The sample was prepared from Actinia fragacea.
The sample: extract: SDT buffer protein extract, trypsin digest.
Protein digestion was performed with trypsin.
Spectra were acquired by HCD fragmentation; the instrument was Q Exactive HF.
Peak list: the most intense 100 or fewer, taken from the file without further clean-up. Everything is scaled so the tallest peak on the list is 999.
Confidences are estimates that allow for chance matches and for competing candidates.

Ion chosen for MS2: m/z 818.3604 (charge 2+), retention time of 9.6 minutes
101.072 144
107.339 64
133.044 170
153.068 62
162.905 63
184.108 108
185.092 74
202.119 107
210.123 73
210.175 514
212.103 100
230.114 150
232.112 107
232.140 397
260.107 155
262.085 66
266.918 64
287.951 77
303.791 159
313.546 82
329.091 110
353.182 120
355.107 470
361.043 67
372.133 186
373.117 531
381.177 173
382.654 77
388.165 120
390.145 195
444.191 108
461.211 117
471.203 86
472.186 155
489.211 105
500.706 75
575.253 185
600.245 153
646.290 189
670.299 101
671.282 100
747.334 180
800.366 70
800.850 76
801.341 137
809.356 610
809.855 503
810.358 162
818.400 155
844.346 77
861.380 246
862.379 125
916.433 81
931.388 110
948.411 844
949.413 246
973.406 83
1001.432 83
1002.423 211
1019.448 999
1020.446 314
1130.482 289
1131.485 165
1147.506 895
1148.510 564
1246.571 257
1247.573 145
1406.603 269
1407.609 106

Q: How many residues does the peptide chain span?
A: A total of 15 residues.

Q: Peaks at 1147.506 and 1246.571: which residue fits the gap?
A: Taking the difference yields 99.065, in agreement with valine (V), residue mass 99.068.

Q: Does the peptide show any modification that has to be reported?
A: Yes. To report: carbamidomethylation on C3.

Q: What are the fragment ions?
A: 232.140 is y2 +GR, 461.211 is y4 +ND, 575.253 is y5 +N, 646.290 is y6 +A, 747.334 is y7 +T, 861.380 is y8 +N, 948.411 is y9 +S, 1019.448 is y10 +A, 1147.506 is y11 +Q, 1246.571 is y12 +V, 1406.603 is y13 +C(+57.02), 230.114 is b2 +QT, 390.145 is b3 +C(+57.02), 489.211 is b4 +V, 844.346 is y8-NH3, 931.388 is y9-NH3, 1001.432 is y10-H2O, 1002.423 is y10-NH3, 1130.482 is y11-NH3, 212.103 is b2-H2O, 372.133 is b3-H2O, 373.117 is b3-NH3, 471.203 is b4-H2O, 472.186 is b4-NH3, 600.245 is b5-NH3, 670.299 is b6-H2O, 671.282 is b6-NH3, 973.406 is b9-NH3, 101.072 is a1, 202.119 is a2, 809.356 is precursor-H2O++, 232.112 is int. C(+57.02)V-CO, 260.107 is int. C(+57.02)V, 262.085 is int. TC(+57.02), 388.165 is int. C(+57.02)VQ, 133.044 is immonium C(cam), 809.855 is precursor-H2O++ isotope, 810.358 is precursor-H2O++ 2nd isotope, 862.379 is y8 isotope, 949.413 is y9 isotope, 1020.446 is y10 isotope, 1131.485 is y11-NH3 isotope, 1148.510 is y11 isotope, 1247.573 is y12 isotope, 1407.609 is y13 isotope

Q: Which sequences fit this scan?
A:
1) QTC(+57.02)VQASNTANNDGR (confidence 99%)

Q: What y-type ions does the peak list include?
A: y2, y4, y5, y6, y7, y8, y9, y10, y11, y12 and y13.

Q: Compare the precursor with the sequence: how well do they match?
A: Error in ppm: -0.3 (calculated m/z 818.3606).

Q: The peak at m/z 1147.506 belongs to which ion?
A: The peak at m/z 1147.506 is y11: the last 11 residues (QASNTANNDGR), charge 1+.

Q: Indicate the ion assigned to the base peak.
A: The peak at m/z 1019.448 is assigned to y10, which represents the last 10 residues (ASNTANNDGR), charge 1+.